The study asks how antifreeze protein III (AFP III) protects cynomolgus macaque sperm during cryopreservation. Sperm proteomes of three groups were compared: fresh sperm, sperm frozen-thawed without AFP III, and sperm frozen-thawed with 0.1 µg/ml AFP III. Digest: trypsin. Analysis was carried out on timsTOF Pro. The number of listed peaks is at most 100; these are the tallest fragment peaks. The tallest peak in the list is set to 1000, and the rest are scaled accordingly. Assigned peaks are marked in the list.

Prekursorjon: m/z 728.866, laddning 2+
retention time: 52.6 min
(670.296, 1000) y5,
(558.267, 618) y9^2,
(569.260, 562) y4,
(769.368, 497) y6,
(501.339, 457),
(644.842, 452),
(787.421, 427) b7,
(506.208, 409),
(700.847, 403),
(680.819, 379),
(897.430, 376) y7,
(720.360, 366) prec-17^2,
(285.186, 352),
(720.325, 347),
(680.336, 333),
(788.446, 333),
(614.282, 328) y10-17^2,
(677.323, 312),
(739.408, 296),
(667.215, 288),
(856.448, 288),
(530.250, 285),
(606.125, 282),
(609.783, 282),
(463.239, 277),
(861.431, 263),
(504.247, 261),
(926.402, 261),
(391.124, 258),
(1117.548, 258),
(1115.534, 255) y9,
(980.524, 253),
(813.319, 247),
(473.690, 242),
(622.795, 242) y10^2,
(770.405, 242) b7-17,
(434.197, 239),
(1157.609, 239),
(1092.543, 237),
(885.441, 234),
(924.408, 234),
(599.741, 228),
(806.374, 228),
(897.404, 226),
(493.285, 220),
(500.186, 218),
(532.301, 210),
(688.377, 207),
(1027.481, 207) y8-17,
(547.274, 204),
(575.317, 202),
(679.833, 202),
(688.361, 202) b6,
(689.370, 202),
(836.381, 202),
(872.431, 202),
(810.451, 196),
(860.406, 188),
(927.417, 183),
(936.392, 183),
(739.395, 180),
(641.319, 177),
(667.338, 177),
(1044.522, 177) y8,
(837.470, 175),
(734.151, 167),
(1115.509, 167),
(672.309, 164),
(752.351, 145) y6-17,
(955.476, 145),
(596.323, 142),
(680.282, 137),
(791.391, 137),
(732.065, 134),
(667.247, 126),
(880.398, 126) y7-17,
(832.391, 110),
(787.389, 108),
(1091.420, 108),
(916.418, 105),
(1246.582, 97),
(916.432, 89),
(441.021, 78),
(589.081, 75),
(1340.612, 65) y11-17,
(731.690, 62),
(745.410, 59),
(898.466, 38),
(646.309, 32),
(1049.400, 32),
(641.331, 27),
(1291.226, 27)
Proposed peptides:
* VLEAFQVTHPC(cam)R	secure, 99%
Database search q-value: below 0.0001 | Measured neutral mass: 1455.717 Da | Peptide ends: one end was not made by the enzyme | Residues whose order the peaks leave open: V1-L2, H9-R12